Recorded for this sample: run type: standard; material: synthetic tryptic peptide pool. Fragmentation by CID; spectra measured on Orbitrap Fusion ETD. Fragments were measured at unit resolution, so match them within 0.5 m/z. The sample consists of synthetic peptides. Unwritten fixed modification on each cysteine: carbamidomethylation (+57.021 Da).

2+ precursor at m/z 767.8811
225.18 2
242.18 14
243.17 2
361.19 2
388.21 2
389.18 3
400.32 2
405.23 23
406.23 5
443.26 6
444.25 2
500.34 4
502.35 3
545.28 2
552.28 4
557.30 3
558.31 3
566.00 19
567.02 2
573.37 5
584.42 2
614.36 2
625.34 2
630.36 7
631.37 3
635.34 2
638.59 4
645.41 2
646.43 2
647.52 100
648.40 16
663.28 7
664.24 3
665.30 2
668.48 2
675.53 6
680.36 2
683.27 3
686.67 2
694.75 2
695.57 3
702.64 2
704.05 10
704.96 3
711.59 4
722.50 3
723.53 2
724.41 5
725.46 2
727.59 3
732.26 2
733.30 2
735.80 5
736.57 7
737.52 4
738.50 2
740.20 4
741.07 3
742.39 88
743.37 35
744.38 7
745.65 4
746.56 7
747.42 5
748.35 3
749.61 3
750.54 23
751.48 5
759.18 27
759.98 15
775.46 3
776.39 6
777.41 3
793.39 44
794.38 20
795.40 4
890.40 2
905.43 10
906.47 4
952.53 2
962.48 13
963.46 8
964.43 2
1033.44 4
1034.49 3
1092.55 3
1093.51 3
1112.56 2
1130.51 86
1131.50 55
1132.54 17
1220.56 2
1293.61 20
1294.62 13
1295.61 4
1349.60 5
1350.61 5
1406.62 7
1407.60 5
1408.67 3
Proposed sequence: no peptide assigned